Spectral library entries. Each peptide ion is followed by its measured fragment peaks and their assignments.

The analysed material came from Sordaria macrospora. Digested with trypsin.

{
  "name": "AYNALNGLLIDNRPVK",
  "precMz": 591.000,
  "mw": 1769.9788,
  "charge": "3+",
  "data": [[129.102,4,"y1-H2O"],[136.076,100,"immonium Y"],[141.066,3],[147.113,5,"y1"],[158.092,10,"internal NA-CO"],[172.071,4,"internal NG"],[186.087,15,"internal NA"],[207.112,90,"a2"],[228.133,3,"internal LN"],[235.107,22,"b2"],[278.113,9,"internal YN"],[285.155,16,"internal LNG"],[299.171,11,"internal NAL"],[343.233,5,"y3"],[349.150,14,"b3"],[371.239,4],[398.239,5,"internal LNGL"],[417.212,5],[420.185,4,"b4"],[453.209,4],[485.284,4],[521.272,4],[563.342,5],[596.348,3,"y5-NH3"],[613.377,34,"y5"],[620.365,3],[676.906,9],[712.427,10],[728.404,27,"y6"],[760.931,4],[769.446,17],[841.486,35,"y7"],[937.545,3,"y8-NH3"],[954.570,44,"y8"],[1067.640,6],[1124.679,16,"y10"],[1222.682,4],[1238.719,20,"y11"],[1239.734,21],[1352.788,3]]
}
Estimated probability: 99%

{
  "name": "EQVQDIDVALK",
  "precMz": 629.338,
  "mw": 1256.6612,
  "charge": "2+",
  "data": [[101.069,10],[102.055,18,"a1"],[129.066,37],[129.103,13,"y1-H2O"],[130.087,7,"y1-NH3"],[147.076,17],[147.113,22,"y1"],[223.072,9],[228.134,20,"internal QV"],[240.098,100,"b2-H2O"],[241.082,14,"b2-NH3"],[244.092,11,"internal QD"],[258.108,52,"b2"],[260.197,19,"y2"],[294.144,13],[311.171,23],[331.234,37,"y3"],[339.166,35,"b3-H2O"],[343.159,14,"internal VQD"],[357.176,8,"b3"],[399.224,7,"internal IDVA"],[423.196,16],[430.303,31,"y4"],[442.246,16,"y8-H2O 2+"],[443.215,9,"internal DIDV"],[454.191,7],[455.177,10],[472.204,8,"internal QDID"],[514.249,12],[545.329,34,"y5"],[554.243,7],[582.253,13,"b5-H2O"],[625.284,7],[642.306,6],[658.416,32,"y6"],[773.440,76,"y7"],[883.485,13,"y8-H2O"],[884.473,52,"y8-NH3"],[901.499,62,"y8"],[1000.564,55,"y9"]]
}
Estimated probability: 99%

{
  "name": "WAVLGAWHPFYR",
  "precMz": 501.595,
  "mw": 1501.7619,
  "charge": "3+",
  "data": [[110.069,20,"immonium H"],[120.081,4,"immonium F"],[130.065,20],[132.081,12],[143.118,8,"internal AV-CO"],[158.096,11],[159.091,53,"immonium W"],[170.060,38],[171.112,9,"internal AV"],[175.119,8,"y1"],[184.111,4],[185.164,10],[187.086,3],[213.102,10],[230.128,18,"a2"],[241.096,12],[258.124,27,"b2"],[270.182,6,"internal VLG"],[274.103,3],[312.171,5],[324.145,5,"internal WH"],[341.216,3,"internal AVLG"],[357.189,5,"b3"],[369.206,5],[424.207,5],[485.247,5,"y3"],[517.251,5,"y8 2+"],[517.755,12],[537.291,4],[565.283,11,"y4-NH3"],[573.795,5,"y9 2+"],[574.296,14,"b10-H2O 2+"],[582.302,100,"y4"],[659.349,3],[719.360,35,"y5"],[905.445,21,"y6"],[976.473,5,"y7"],[1033.500,22,"y8"],[1146.576,4,"y9"],[1147.586,9,"b10-H2O"]]
}
Estimated probability: 99%

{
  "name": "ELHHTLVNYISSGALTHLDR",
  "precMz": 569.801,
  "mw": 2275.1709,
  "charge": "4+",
  "data": [[175.119,21,"y1"],[201.123,5,"internal IS"],[214.082,8,"internal SSG-H2O"],[214.118,7,"internal VN"],[215.139,8,"a2"],[216.097,7,"internal SGA"],[232.092,11,"internal SSG"],[249.159,13],[250.119,20,"internal NY-CO"],[275.134,9],[278.113,9,"internal NY"],[290.146,8,"y2"],[303.129,13,"internal SSGA"],[352.197,6,"a3"],[380.193,6,"b3"],[403.229,16,"y3"],[472.747,7,"b8 2+"],[485.261,13,"y9 2+"],[499.241,5,"b4-H2O"],[540.288,38,"y4"],[585.315,6,"y11 2+"],[600.290,17,"b5-H2O"],[618.302,18,"b5"],[641.336,69,"y5"],[695.362,6],[713.372,26,"b6-H2O"],[731.380,22,"b6"],[754.422,35,"y6"],[812.437,10,"b7-H2O"],[825.455,7,"y7"],[830.449,19,"b7"],[882.477,48,"y8"],[926.481,18,"b8-H2O"],[944.494,39,"b8"],[969.512,21,"y9"],[970.501,5],[1056.542,100,"y10"],[1089.541,6,"b9-H2O"],[1107.567,30,"b9"],[1169.608,9]]
}
Estimated probability: 99%

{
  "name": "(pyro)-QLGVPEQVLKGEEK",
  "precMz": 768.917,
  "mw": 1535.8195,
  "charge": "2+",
  "data": [[120.081,3],[129.102,32,"y1-H2O"],[130.086,3,"y1-NH3"],[136.076,4],[147.112,5,"y1"],[187.108,4],[199.108,6,"internal PE-CO"],[209.129,6],[225.123,3,"b2"],[227.103,12,"internal PE"],[254.150,3,"a3"],[258.145,5,"y2-H2O"],[276.156,8,"y2"],[303.169,3],[320.196,7],[343.165,5],[353.218,39,"a4"],[355.162,15,"internal PEQ"],[371.159,8],[381.211,7,"b4"],[430.232,5],[454.228,9,"internal VPEQ"],[462.220,11,"y4"],[539.318,3],[567.314,7,"internal PEQVL"],[578.814,49,"y10 2+"],[579.282,18],[590.315,12,"y5"],[638.350,11],[695.405,3,"internal PEQVLK"],[703.401,14,"y6"],[710.301,4],[802.468,10,"y7"],[881.472,8],[913.494,6,"y8-NH3"],[930.527,10,"y8"],[1010.521,7],[1059.579,7,"y9"],[1138.596,5],[1156.627,100,"y10"]]
}
Estimated probability: 99%

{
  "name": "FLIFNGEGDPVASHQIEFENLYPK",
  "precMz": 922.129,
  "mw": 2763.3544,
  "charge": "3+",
  "data": [[226.155,8,"y2-H2O"],[233.164,77,"a2"],[244.165,62,"y2"],[261.160,100,"b2"],[262.119,7,"internal FN"],[374.244,15,"b3"],[407.229,16,"y3"],[458.295,6],[634.355,7,"y5"],[862.427,7],[886.952,16],[887.443,7],[1039.510,10,"y8"],[1040.497,5],[1061.508,10],[1065.501,9,"y19 2+"],[1066.010,19,"b19 2+"],[1122.525,5,"y20 2+"],[1123.036,14,"b20 2+"],[1123.517,7],[1152.580,11,"y9"],[1160.574,9],[1196.574,20],[1197.050,7],[1253.588,6],[1280.643,11,"y10"],[1417.694,9,"y11"],[1418.714,10],[1482.686,5],[1504.712,14],[1528.725,16],[1575.748,15],[1771.908,66,"y15"],[1886.805,7],[1943.936,24,"y17"],[2000.891,5],[2147.922,5],[2227.038,6,"b20-H2O"],[2374.086,13,"y21-NH3"],[2504.181,18,"y22"]]
}
Estimated probability: 99%